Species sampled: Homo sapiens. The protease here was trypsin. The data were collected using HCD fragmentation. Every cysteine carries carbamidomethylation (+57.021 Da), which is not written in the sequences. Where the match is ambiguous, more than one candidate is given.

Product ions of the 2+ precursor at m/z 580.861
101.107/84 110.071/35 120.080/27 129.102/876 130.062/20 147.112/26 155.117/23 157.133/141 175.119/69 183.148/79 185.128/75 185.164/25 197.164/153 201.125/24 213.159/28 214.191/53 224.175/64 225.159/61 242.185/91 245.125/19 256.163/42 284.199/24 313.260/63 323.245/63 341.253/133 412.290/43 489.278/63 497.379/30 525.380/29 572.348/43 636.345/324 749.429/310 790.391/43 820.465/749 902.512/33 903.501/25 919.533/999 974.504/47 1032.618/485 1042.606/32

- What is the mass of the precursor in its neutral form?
  The m/z less the proton mass (1.00728), all multiplied by 2, is 1159.707 Da.

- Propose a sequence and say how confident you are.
  KLVAIFNLSR [firm, 99%]

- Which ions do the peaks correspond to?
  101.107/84 [a1] 110.071/35 [unknown] 120.080/27 [imm. F] 129.102/876 [unknown] 130.062/20 [unknown] 147.112/26 [unknown] 155.117/23 [unknown] 157.133/141 [internal AI-CO] 175.119/69 [y1] 183.148/79 [unknown] 185.128/75 [internal AI] 185.164/25 [internal LV-CO] 197.164/153 [unknown] 201.125/24 [internal LS] 213.159/28 [internal LV] 214.191/53 [a2] 224.175/64 [b2-H2O] 225.159/61 [b2-NH3] 242.185/91 [b2] 245.125/19 [y2-NH3] 256.163/42 [unknown] 284.199/24 [internal LVA] 313.260/63 [a3] 323.245/63 [b3-H2O] 341.253/133 [b3] 412.290/43 [b4] 489.278/63 [y4] 497.379/30 [a5] 525.380/29 [b5] 572.348/43 [prec-NH3²⁺] 636.345/324 [y5] 749.429/310 [y6] 790.391/43 [unknown] 820.465/749 [y7] 902.512/33 [y8-NH3] 903.501/25 [unknown] 919.533/999 [y8] 974.504/47 [unknown] 1032.618/485 [y9] 1042.606/32 [unknown]

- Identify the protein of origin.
  Cytoplasmic dynein 2 heavy chain 1 (DYNC2H1, Q8NCM8), residues 1844 to 1853.